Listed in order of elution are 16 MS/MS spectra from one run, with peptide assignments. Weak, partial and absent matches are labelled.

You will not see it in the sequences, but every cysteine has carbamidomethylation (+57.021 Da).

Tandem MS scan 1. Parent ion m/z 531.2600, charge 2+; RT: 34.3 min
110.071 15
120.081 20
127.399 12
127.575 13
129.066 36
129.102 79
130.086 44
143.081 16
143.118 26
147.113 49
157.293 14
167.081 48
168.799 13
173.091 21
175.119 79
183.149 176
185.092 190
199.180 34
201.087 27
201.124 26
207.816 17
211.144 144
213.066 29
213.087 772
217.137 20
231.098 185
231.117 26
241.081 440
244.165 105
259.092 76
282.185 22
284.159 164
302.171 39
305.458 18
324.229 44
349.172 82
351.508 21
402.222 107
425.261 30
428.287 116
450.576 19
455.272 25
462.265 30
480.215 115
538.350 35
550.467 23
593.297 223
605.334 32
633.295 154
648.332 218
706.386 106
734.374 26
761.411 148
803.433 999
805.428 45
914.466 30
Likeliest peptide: (+42.01)-SEPLLMSDK
Reliability: 0.99
Species: Homo sapiens
Marked peaks: 803.433 y7 | 241.081 b2-H2O | 593.297 y5 | 231.098 a2 | 183.149 internal PL-CO | 211.144 internal PL | 480.215 y4 | 402.222 y7++ | 706.386 y6 | 349.172 y3 | 129.102 y1-H2O | 259.092 b2 | 147.113 y1 | 130.086 y1-NH3 | 324.229 internal PLL | 914.466 y8-H2O | 455.272 internal PLLM

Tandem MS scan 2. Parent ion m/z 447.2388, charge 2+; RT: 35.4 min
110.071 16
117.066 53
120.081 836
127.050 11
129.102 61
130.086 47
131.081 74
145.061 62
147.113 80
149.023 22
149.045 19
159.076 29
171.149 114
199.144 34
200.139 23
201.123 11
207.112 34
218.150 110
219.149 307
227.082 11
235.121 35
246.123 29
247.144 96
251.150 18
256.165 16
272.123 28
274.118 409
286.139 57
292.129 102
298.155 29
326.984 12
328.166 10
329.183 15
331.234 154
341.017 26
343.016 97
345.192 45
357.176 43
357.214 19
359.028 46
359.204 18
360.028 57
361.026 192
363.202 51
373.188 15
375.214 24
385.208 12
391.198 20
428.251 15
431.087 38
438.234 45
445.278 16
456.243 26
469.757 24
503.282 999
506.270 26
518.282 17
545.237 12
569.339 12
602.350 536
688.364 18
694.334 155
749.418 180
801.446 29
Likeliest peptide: GSFVGDIAK
Reliability: 0.65
Other contenders: GSFVGN(+0.98)IAK - 0.20; other - 0.15
More than one peptide fits the precursor and some of the fragments.
Marked peaks under the best match: 503.282 y5 | 120.081 imm. F | 602.350 y6 | 274.118 b3-H2O | 219.149 internal FV-CO | 749.418 y7 | 331.234 y3 | 218.150 y2 | 292.129 b3 | 247.144 internal FV | 147.113 y1 | 145.061 b2 | 129.102 y1-H2O | 286.139 internal GDI | 117.066 a2 | 363.202 a4 | 130.086 y1-NH3 | 438.234 p-H2O++ | 357.176 internal GDIA | 272.123 internal VGD | 375.214 y7++ | 200.139 y2-H2O | 391.198 b4 | 373.188 b4-H2O | 428.251 y4-H2O | 545.237 b6-H2O | 385.208 internal VGDI | 201.123 y2-NH3 | 127.050 b2-H2O

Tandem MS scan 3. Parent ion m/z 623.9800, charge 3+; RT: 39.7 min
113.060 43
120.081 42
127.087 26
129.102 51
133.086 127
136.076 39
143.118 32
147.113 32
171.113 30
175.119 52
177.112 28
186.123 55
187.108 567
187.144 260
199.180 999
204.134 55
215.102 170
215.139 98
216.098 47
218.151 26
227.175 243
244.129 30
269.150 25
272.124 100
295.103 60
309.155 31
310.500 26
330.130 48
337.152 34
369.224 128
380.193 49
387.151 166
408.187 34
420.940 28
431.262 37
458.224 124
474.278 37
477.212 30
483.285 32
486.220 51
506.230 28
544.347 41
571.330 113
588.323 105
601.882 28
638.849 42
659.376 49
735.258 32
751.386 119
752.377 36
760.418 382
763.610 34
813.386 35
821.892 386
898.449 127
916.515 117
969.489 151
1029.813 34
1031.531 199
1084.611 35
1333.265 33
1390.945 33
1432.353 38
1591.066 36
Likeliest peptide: LITNSEEIAFYNGNKR at M+1
Reliability: 0.60
Other contenders: LITN(+0.98)SEEIAFYNGNKR - 0.30
A deamidated peptide is hard to tell from a heavier isotope of the unmodified one.
Species: Homo sapiens
Marked peaks under the best match: 199.180 a2 | 821.892 y14++ | 227.175 b2 | 969.489 y8 | 898.449 y7 | 751.386 y6 | 588.323 y5 | 175.119 y1 | 120.081 imm. F | 136.076 imm. Y | 474.278 y4 | 813.386 y14-NH3++

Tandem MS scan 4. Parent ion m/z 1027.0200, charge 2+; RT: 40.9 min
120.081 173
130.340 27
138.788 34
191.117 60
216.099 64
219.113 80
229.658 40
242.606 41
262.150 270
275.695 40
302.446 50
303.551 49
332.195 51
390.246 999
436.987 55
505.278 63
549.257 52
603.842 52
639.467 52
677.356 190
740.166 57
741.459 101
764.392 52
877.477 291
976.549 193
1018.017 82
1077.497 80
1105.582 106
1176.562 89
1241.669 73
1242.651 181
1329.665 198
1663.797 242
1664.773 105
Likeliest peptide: AFLQTYSHEVSLTADSRK
Reliability: 0.99
Marked peaks: 390.246 y3 | 877.477 y8 | 1663.797 b15 | 1329.665 y12 | 976.549 y9 | 677.356 y6 | 1242.651 y11 | 120.081 imm. F | 1105.582 y10 | 1176.562 b10 | 1018.017 p-H2O++ | 219.113 b2 | 1077.497 b9 | 505.278 y4 | 191.117 a2 | 332.195 b3

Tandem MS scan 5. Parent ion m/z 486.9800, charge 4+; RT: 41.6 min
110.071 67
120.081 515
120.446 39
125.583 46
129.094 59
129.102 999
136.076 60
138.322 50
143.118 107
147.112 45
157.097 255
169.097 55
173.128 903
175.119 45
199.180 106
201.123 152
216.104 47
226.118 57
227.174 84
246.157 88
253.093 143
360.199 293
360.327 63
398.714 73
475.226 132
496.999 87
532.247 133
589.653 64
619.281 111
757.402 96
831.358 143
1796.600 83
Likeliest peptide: GVSIFSVTAHDPDSGDNAR
Reliability: 0.90
Species: Homo sapiens
Marked peaks: 129.102 a2 | 173.128 internal SI-CO | 120.081 imm. F | 360.199 y3 | 157.097 b2 | 201.123 internal SI | 831.358 y8 | 253.093 internal HD | 532.247 y5 | 475.226 y4 | 619.281 y6 | 246.157 y2 | 110.071 imm. H | 226.118 b3-H2O | 175.119 y1

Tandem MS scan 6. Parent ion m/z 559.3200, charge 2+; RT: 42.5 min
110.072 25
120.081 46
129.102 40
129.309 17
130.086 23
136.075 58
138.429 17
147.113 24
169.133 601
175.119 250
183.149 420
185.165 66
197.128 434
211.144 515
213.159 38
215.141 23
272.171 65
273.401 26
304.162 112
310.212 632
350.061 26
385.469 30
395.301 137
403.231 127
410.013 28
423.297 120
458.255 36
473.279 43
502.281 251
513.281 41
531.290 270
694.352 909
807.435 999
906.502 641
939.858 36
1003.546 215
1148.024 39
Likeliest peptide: LPVLYQVER at M+1
Reliability: 0.90
Species: Homo sapiens
Marked peaks: 807.435 y6 | 694.352 y5 | 906.502 y7 | 310.212 b3 | 169.133 internal PV-CO | 211.144 b2 | 197.128 internal PV | 183.149 a2 | 531.290 y4 | 502.281 y8++ | 175.119 y1 | 1003.546 y8 | 395.301 a4 | 403.231 y3 | 423.297 b4 | 304.162 y2 | 185.165 internal VL-CO | 136.075 imm. Y | 473.279 internal PVLY | 513.281 y4-H2O | 213.159 internal VL

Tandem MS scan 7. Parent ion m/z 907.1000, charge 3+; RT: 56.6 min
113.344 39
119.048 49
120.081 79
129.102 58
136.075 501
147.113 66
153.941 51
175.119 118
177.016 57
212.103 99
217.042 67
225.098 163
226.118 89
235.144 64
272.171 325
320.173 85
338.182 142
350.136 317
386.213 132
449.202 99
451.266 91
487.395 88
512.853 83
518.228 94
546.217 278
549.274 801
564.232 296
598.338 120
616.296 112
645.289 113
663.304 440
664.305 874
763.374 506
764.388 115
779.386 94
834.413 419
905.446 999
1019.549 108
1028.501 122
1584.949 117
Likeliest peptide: GEYVDVPFPNQYQYIAAVDYNPR at M+1
Reliability: 0.90
Species: Homo sapiens
Marked peaks: 905.446 y8 | 664.305 y5 | 549.274 y4 | 763.374 y6 | 136.075 imm. Y | 663.304 b6 | 834.413 y7 | 272.171 y2 | 350.136 b3 | 564.232 b5 | 546.217 b5-H2O | 386.213 y3 | 1028.501 y17++ | 175.119 y1 | 645.289 b6-H2O | 212.103 internal PN | 449.202 b4 | 120.081 imm. F

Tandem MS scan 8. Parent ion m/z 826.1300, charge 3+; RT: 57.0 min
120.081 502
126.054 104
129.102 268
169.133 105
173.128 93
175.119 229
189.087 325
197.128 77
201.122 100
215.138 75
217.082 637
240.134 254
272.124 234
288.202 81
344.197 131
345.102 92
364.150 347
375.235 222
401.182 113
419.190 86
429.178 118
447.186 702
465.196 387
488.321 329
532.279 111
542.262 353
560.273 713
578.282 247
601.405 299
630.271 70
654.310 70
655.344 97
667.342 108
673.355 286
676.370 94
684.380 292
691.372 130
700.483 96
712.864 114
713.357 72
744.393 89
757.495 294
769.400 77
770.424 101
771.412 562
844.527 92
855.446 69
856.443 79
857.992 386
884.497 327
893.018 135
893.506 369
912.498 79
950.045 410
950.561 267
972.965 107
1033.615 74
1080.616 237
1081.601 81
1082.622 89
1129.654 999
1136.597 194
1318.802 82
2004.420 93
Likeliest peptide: SEFTILATVQ(+0.98)QKPSTSGVILSIR
Reliability: 0.50
Other contenders: SEFTILATVQQ(+0.98)KPSTSGVILSIR - 0.40; other - 0.10
The fragments leave the site open.
Species: Homo sapiens
Marked peaks under the best match: 1129.654 y11 | 560.273 b5-H2O | 447.186 b4-H2O | 217.082 b2 | 120.081 imm. F | 950.045 y18++ | 465.196 b4 | 857.992 y16++ | 893.506 y17++ | 364.150 b3 | 488.321 y4 | 884.497 y17-H2O++ | 189.087 a2 | 601.405 y5 | 757.495 y7 | 673.355 b6-H2O | 578.282 b5 | 175.119 y1 | 375.235 y3 | 691.372 b6 | 201.122 internal TV | 700.483 y6 | 173.128 internal TV-CO | 844.527 y8 | 744.393 b7-H2O | 288.202 y2 | 197.128 internal TI-H2O | 215.138 internal TI

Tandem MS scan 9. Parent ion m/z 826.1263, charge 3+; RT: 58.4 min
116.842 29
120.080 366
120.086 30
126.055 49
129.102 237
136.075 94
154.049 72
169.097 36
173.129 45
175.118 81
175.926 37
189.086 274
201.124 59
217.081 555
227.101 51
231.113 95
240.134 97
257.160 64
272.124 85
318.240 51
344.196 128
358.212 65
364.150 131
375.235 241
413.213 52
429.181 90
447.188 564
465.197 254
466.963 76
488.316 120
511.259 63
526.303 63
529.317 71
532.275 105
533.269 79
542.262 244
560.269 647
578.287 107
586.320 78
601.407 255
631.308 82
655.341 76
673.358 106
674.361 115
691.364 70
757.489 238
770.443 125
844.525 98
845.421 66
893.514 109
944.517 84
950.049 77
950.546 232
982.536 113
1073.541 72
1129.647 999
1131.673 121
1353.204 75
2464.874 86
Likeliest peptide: SEFTILATVQ(+0.98)QKPSTSGVILSIR
Reliability: 0.60
Other contenders: SEFTILATVQQ(+0.98)KPSTSGVILSIR - 0.40
The fragments leave the site open.
Species: Homo sapiens
Marked peaks under the best match: 1129.647 y11 | 560.269 b5-H2O | 447.188 b4-H2O | 217.081 b2 | 120.080 imm. F | 189.086 a2 | 601.407 y5 | 465.197 b4 | 375.235 y3 | 757.489 y7 | 364.150 b3 | 488.316 y4 | 674.361 b12++ | 893.514 y17++ | 578.287 b5 | 673.358 b6-H2O | 844.525 y8 | 944.517 b9-H2O | 175.118 y1 | 950.049 y18++ | 1073.541 b10-H2O | 691.364 b6 | 358.212 y3-NH3 | 257.160 internal QK | 201.124 internal TV | 173.129 internal TV-CO

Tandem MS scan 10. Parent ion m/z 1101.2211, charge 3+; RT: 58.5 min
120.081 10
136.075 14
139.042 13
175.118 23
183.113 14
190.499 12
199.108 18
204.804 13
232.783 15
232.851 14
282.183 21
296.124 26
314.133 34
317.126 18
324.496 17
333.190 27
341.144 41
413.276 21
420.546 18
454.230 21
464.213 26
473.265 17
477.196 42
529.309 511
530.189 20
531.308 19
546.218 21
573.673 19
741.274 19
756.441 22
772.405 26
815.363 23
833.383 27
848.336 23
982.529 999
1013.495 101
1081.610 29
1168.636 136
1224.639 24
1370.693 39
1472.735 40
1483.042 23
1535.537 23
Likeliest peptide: VTVLDANDNAPLFTPSEYSVSVPENIPVGTR
Reliability: 0.90
Species: Homo sapiens
Marked peaks: 982.529 y9 | 529.309 y5 | 1168.636 y11 | 1013.495 b10 | 477.196 internal PSEY | 341.144 internal PEN | 1370.693 b13 | 314.133 internal PSE | 1081.610 y10 | 333.190 y3 | 296.124 internal PSE-H2O | 175.118 y1 | 756.441 y7 | 454.230 internal PENI | 282.183 b3-H2O | 413.276 b4 | 199.108 internal TP | 183.113 b2-H2O | 136.075 imm. Y | 120.081 imm. F

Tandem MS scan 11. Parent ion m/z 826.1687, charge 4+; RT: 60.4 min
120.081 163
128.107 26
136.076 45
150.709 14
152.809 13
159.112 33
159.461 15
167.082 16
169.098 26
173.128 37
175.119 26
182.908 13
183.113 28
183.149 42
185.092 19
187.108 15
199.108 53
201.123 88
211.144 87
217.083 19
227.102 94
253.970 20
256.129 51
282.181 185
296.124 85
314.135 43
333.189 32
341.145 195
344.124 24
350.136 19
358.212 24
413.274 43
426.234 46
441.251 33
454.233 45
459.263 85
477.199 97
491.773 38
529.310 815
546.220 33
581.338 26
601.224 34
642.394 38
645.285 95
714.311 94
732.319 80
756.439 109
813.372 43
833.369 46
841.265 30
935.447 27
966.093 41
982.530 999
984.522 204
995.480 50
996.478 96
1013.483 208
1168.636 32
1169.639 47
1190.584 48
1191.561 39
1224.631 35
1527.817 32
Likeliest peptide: VTVLDANDNAPLFTPSEYSVSVPENIPVGTR
Reliability: 0.90
Species: Homo sapiens
Marked peaks: 982.530 y9 | 529.310 y5 | 1013.483 b10 | 341.145 internal PEN | 282.181 b3-H2O | 120.081 imm. F | 756.439 y7 | 477.199 internal PSEY | 996.478 b10-NH3 | 227.102 internal PE | 201.123 b2 | 211.144 internal PL | 296.124 internal PSE-H2O | 459.263 internal PLFT | 199.108 internal TP | 995.480 b10-H2O | 454.233 internal PENI | 136.076 imm. Y | 314.135 internal PSE | 413.274 b4 | 183.149 internal PL-CO | 642.394 y6 | 491.773 y9++ | 173.128 a2 | 159.112 internal SV-CO | 333.189 y3 | 1168.636 y11 | 183.113 b2-H2O | 175.119 y1 | 581.338 b6-H2O | 169.098 internal AP | 358.212 internal PLF | 185.092 internal PS | 217.083 internal SE | 167.082 internal PS-H2O | 187.108 internal SV

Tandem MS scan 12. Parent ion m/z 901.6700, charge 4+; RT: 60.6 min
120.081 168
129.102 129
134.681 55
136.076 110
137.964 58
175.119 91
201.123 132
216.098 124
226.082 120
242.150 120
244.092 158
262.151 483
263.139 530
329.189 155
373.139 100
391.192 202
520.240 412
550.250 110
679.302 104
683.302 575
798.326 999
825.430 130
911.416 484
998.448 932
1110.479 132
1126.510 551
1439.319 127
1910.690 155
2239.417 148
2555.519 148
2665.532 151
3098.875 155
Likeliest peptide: NEEEKISETFQLDSNLGEISTLQSLDYEESR
Reliability: 0.90
Species: Homo sapiens
Marked peaks: 798.326 y6 | 998.448 y8 | 683.302 y5 | 1126.510 y9 | 911.416 y7 | 262.151 y2 | 520.240 y4 | 391.192 y3 | 120.081 imm. F | 244.092 b2 | 201.123 internal IS | 216.098 a2 | 226.082 b2-H2O | 242.150 internal QL | 136.076 imm. Y | 373.139 b3 | 175.119 y1

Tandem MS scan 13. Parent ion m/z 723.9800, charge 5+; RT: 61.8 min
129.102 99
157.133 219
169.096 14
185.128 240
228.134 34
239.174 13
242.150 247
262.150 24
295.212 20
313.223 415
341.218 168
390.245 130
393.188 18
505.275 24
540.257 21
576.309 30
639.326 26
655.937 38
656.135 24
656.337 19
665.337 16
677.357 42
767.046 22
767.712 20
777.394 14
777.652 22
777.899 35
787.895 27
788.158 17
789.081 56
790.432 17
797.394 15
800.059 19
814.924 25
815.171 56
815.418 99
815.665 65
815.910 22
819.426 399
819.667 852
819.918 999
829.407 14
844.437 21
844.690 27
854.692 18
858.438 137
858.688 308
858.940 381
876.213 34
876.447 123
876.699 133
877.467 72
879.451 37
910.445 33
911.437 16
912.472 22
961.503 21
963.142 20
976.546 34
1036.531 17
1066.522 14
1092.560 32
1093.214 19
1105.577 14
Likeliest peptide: LAGVPASHFVGVDGVRAFLQTYSHEVSLTADSRK at M+1
Reliability: 0.90
Marked peaks: 313.223 a4 | 242.150 b3 | 185.128 b2 | 157.133 a2 | 341.218 b4 | 390.245 y3 | 129.102 y1-H2O | 877.467 y8 | 789.081 y21+++ | 677.357 y6 | 879.451 y24+++ | 976.546 y9 | 228.134 internal AGV | 576.309 y5 | 639.326 internal PASHFV | 505.275 y4 | 912.472 y25+++ | 961.503 y26+++ | 540.257 internal PASHF | 656.337 y12-H2O++ | 393.188 internal PASH | 790.432 y7 | 665.337 y12++ | 797.394 y14++ | 1105.577 y10 | 169.096 y4+++

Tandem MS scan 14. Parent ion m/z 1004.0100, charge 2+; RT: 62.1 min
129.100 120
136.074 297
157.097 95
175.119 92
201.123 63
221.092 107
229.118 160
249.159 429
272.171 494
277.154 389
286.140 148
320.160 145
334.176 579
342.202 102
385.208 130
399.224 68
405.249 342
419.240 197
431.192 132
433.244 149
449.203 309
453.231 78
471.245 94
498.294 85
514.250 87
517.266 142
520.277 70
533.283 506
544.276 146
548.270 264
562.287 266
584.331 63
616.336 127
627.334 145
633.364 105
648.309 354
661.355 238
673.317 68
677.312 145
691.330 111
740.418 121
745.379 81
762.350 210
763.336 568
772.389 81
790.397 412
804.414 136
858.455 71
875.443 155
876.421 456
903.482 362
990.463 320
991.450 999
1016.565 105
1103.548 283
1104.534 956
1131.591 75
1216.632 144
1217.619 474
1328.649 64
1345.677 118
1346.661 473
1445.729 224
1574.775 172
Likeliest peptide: IYGVEVEIIDIN(+0.98)DNFPR
Reliability: 0.99
Species: Homo sapiens
Marked peaks: 991.450 y8 | 1104.534 y9 | 334.176 b3 | 763.336 y6 | 533.283 y4 | 272.171 y2 | 1217.619 y10 | 1346.661 y11 | 876.421 y7 | 249.159 a2 | 790.397 b7 | 277.154 b2 | 903.482 b8 | 648.309 y5 | 405.249 a4 | 449.203 internal YGVE | 136.074 imm. Y | 562.287 b5 | 661.355 b6 | 1445.729 y12 | 419.240 y3 | 1574.775 y13 | 229.118 internal VE | 433.244 b4 | 286.140 internal GVE | 544.276 b5-H2O | 320.160 internal YGV | 385.208 internal GVEV | 129.100 internal GV-CO | 221.092 internal YG | 1016.565 b9 | 633.364 a6 | 342.202 internal VEI | 157.097 internal GV | 471.245 internal EVEI | 175.119 y1 | 772.389 b7-H2O | 1131.591 b10 | 1328.649 y11-H2O | 201.123 internal VE-CO

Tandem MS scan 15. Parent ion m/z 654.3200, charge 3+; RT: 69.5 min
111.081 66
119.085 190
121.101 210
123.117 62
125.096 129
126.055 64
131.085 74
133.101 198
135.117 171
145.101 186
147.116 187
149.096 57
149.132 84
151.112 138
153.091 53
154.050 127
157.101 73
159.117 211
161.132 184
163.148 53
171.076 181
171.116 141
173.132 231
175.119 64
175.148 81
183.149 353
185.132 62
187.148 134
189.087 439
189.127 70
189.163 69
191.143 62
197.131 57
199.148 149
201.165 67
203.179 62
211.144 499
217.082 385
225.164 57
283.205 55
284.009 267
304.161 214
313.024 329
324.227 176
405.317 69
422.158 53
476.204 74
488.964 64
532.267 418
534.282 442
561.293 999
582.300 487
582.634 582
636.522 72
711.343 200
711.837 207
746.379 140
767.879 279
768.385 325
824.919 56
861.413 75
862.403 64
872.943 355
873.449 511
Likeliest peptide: SEPLLMSDKVDANKEER
Reliability: 0.90
Species: Homo sapiens
Marked peaks: 561.293 y4 | 582.634 y15+++ iso1 | 873.449 y15++ iso1 | 582.300 y15+++ | 189.087 a2 | 217.082 b2 | 872.943 y15++ | 768.385 y13++ iso1 | 767.879 y13++ | 304.161 y2 | 711.343 y12++ | 324.227 internal PLL | 746.379 y6 | 861.413 y7 | 175.119 y1

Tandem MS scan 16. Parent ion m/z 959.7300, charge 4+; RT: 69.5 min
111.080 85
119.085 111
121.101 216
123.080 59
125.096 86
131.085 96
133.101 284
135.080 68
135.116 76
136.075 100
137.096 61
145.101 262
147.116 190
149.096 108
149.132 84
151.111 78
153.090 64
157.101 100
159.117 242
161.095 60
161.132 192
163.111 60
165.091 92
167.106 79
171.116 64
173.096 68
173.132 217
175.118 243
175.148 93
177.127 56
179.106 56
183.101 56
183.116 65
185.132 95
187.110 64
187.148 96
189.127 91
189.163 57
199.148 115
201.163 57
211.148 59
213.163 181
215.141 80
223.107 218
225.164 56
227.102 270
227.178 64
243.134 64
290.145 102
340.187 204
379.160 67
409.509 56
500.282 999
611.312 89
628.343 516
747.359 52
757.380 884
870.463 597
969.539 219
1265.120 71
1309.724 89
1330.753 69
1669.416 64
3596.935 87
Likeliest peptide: SYQLSSN(+0.98)LHFSLDVVSGTDGQKYPELVLEQPLDR
Reliability: 0.65
Other contenders: SYQLSSNLHFSLDVVSGTDGQ(+0.98)KYPELVLEQPLDR - 0.15; SYQLSSNLHFSLDVVSGTDGQKYPELVLEQPLDR at M+1 - 0.10
Species: Homo sapiens
Marked peaks under the best match: 500.282 y4 | 757.380 y6 | 870.463 y7 | 628.343 y5 | 227.102 internal PE | 175.118 y1 | 969.539 y8 | 223.107 a2 | 340.187 internal PEL | 290.145 y2 | 136.075 imm. Y | 611.312 y5-NH3 | 379.160 b3 | 243.134 internal EL | 747.359 b13++

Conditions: Species sampled: Homo sapiens. Protease used: trypsin. These are HCD spectra.